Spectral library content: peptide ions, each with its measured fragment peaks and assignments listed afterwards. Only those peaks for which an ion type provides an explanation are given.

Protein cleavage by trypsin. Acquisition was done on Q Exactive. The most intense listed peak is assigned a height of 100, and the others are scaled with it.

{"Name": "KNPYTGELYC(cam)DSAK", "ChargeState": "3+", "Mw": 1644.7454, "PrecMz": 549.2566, "mz": [102.0554, 129.1026, 133.0434, 136.0758, 147.1126, 218.1497, 305.1835, 363.0976, 420.2097, 580.2396, 743.3009, 790.3658, 856.3807], "intensity": [20, 30, 8, 100, 12, 8, 16, 8, 13, 42, 50, 21, 9], "assignment": ["immonium E", "y1-H2O", "immonium C(cam)", "immonium Y", "y1", "y2", "y3", "C(cam)DS internal", "y4", "y5", "y6", "b7", "y7"]}
Estimated confidence: 99%

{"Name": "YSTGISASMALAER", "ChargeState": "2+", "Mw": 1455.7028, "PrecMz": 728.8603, "mz": [136.0758, 159.0769, 175.1190, 223.1078, 228.0973, 233.0909, 246.1071, 251.1031, 290.1179, 334.1396, 358.1740, 359.1935, 375.1992, 391.1624, 409.1725, 559.3176, 690.3610, 777.3972, 848.4312, 935.4627, 1048.5437, 1105.5642, 1293.6440], "intensity": [69, 5, 19, 10, 7, 3, 3, 9, 2, 3, 2, 3, 6, 4, 3, 7, 4, 21, 21, 100, 3, 20, 4], "assignment": ["immonium Y", "TG internal", "y1", "a2", "STG-H2O internal", "b2-H2O", "STG internal", "b2", "ASM internal", "b3-H2O", "y3-NH3", "STGI internal", "y3", "b4-H2O", "b4", "y5", "y6", "y7", "y8", "y9", "y10", "y11", "y13"]}
Estimated confidence: 99%

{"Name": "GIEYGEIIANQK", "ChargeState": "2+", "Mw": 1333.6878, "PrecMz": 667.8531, "mz": [101.0717, 102.0555, 129.1022, 130.0868, 136.0757, 143.1181, 147.1126, 171.1129, 187.0719, 221.0924, 243.1099, 257.1600, 258.1446, 275.1716, 300.1560, 350.1349, 389.2152, 413.2407, 435.2234, 443.2235, 460.2517, 463.2195, 573.3344, 686.4182, 872.4763], "intensity": [2, 17, 6, 2, 25, 100, 5, 50, 12, 2, 3, 6, 8, 8, 19, 11, 15, 2, 3, 8, 29, 2, 16, 10, 15], "assignment": ["immonium Q", "immonium E", "y1-H2O", "y1-NH3", "immonium Y", "a2", "y1", "b2", "GE internal", "YG internal", "NQ internal", "y2-H2O", "y2-NH3", "y2", "b3", "EYG internal", "y3", "GEII internal", "a4", "y4-NH3", "y4", "b4", "y5", "y6", "y8"]}
Estimated confidence: 99%

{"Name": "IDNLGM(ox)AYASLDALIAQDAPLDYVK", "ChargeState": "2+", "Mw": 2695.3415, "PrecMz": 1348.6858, "mz": [136.0760, 147.1131, 205.0639, 219.0798, 229.1188, 230.0768, 235.1068, 276.1028, 300.1558, 315.1299, 326.1724, 343.1623, 397.2116, 409.2452, 489.2346, 524.2737, 588.3063, 714.3134, 734.4125, 805.4517, 920.4751, 1119.5679, 1232.6567, 1416.7705], "intensity": [6, 9, 8, 6, 13, 10, 6, 7, 7, 8, 59, 40, 6, 25, 26, 23, 9, 9, 100, 43, 17, 54, 10, 11], "assignment": ["immonium Y", "y1", "GM(ox) internal", "M(ox)A internal", "b2", "DN internal", "AY internal", "GM(ox)A internal", "LDA internal", "AQD internal", "PLD internal", "b3", "DAPL internal", "y3", "PLDY internal", "y4", "PLDYV internal", "b7-NH3", "y6", "y7", "y8", "y10", "y11", "y13"]}
Estimated confidence: 99%

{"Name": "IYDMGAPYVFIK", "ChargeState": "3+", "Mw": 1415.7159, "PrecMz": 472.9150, "mz": [104.0537, 120.0813, 129.1026, 130.0867, 136.0762, 147.1133, 189.0693, 219.0800, 219.1493, 233.1291, 233.1640, 235.1445, 247.0739, 247.1447, 249.1598, 251.1028, 260.1064, 260.1983, 261.1245, 261.1587, 263.1391, 279.0988, 304.0966, 360.1930, 375.1333, 392.1837, 407.2659, 410.2060, 467.1623, 506.3348, 507.2593, 669.3970, 766.4469], "intensity": [14, 34, 26, 24, 100, 39, 12, 13, 9, 47, 16, 14, 16, 15, 14, 4, 12, 19, 69, 4, 25, 17, 34, 43, 11, 22, 25, 15, 4, 24, 16, 21, 30], "assignment": ["immonium M", "immonium F", "y1-H2O", "y1-NH3", "immonium Y", "y1", "MG internal", "DM-CO internal", "VF-CO internal", "PY-CO internal", "FI-CO internal", "YV-CO internal", "DM internal", "VF internal", "a2", "YD-CO internal", "MGA internal", "y2", "PY internal", "FI internal", "YV internal", "YD internal", "DMG internal", "PYV internal", "DMGA internal", "b3", "y3", "YVF internal", "YDMG internal", "y4", "PYVF internal", "y5", "y6"]}
Estimated confidence: 99%